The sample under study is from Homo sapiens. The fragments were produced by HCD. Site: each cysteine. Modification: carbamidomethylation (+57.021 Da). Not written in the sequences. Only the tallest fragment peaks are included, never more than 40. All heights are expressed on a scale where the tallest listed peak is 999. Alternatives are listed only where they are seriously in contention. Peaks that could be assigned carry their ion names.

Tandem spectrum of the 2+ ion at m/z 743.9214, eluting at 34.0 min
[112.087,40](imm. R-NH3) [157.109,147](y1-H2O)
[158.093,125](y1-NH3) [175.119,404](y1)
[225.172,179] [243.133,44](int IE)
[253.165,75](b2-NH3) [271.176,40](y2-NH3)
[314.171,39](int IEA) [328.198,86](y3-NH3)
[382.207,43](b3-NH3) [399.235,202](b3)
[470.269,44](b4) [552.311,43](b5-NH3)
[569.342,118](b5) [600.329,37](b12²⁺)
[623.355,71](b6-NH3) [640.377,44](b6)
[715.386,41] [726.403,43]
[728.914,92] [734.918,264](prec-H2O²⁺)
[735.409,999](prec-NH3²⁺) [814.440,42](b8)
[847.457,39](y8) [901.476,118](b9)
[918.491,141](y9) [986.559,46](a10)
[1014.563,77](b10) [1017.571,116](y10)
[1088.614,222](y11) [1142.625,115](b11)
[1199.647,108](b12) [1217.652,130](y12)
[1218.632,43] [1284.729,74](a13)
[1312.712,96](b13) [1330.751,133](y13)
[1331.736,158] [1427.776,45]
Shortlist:
1. RIEAVASSSLQGLR (99%)
Molecular formula: C62H111N21O21
Calculated monoisotopic mass: 1485.8263 Da
Error: +1.3 ppm
Bonds covered: 12 of 13
Protein match: Nyctalopin (NYX, Q9GZU5)
Location: 188-201
Taxon: Homo sapiens
Residues the ladder does not order: none